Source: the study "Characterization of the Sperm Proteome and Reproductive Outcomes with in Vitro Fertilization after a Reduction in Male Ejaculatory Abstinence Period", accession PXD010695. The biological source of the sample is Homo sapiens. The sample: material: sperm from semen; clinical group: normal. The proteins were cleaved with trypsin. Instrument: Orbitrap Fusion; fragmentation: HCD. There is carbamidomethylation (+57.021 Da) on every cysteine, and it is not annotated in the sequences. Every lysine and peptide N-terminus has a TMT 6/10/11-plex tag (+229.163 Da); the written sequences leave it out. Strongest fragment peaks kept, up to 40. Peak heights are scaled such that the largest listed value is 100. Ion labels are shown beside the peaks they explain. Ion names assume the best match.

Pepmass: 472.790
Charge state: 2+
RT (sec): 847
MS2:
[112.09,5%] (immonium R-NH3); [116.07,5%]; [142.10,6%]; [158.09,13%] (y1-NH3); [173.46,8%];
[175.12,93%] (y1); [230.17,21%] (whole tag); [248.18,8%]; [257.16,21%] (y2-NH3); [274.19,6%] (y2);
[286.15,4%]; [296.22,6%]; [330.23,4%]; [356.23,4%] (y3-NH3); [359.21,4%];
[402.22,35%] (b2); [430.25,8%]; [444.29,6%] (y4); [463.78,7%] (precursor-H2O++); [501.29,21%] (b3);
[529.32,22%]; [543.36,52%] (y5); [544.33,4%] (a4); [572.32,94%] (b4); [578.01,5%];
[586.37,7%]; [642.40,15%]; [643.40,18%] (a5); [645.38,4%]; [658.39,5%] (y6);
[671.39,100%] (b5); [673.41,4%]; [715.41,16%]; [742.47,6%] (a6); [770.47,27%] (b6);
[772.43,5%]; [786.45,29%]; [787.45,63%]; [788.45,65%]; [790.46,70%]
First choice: GDVAVVR (secure, 99%)
Modified residues: only the fixed ones
Chemical formula: C38[13C]4H74N11[15N]O12
Calculated monoisotopic mass: 943.5654 Da
Cleavages seen: 6 of 6
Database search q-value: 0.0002
Source protein: Trifunctional enzyme subunit alpha, mitochondrial (HADHA, P40939)
Position in protein: 47-53
Taxon: Homo sapiens
Residues whose order the peaks leave open: none